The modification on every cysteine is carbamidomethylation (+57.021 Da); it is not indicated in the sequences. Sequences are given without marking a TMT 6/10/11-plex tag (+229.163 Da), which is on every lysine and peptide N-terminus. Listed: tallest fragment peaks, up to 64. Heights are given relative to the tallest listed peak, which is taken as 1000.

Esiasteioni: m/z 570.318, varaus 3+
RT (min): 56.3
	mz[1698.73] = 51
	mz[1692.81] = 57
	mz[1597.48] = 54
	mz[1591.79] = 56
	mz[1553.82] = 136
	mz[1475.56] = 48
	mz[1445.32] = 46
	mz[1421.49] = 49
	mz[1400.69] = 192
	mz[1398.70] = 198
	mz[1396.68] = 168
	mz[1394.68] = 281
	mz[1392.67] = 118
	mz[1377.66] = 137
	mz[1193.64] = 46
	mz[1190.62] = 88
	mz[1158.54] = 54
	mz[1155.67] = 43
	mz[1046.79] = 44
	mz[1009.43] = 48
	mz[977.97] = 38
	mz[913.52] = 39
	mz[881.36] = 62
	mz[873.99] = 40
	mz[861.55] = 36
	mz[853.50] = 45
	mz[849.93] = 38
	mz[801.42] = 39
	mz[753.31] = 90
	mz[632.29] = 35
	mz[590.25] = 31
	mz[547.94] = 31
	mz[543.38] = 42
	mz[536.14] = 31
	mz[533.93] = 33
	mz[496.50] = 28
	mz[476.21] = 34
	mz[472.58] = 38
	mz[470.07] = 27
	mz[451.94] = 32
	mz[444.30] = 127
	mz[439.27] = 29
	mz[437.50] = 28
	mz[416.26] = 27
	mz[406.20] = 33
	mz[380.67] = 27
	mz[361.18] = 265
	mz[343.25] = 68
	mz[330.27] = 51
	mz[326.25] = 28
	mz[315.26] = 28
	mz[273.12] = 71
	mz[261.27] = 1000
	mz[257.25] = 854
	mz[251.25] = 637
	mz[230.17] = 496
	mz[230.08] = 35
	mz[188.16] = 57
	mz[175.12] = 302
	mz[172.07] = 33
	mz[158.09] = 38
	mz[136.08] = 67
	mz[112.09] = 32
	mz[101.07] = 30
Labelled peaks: y1 175.12; y3 361.18; y4 476.21; y5 590.25; y6 753.31; y7 881.36; y8 1009.43; b1 343.25; y1-NH3 158.09; y2-NH3 273.12; a1 315.26; imm Q 101.07; imm R-NH3 112.09; imm Y 136.08; tag ion 230.17
Match: LKQQYNDADR [99%]
Molecular formula: C68[13C]8H123N19[15N]2O23 | Calculated mass: 1707.9310 Da | Cleavages seen: 8 of 9 | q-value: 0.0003 | Measured neutral mass: 1707.932 Da | Stretches of unproven order: A8-D9

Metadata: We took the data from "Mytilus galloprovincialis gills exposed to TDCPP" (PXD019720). The sample under study is from Mytilus galloprovincialis. Experimental condition: run type: fraction series; material: gills; mixed conditions: control, solvent control (acetone) and TDCPP 10 µg/L at 7 and 28 days; extract: high pH reversed-phase peptide fraction; fraction: fraction 4. Protease used: trypsin. Spectra were acquired on LTQ Orbitrap Elite.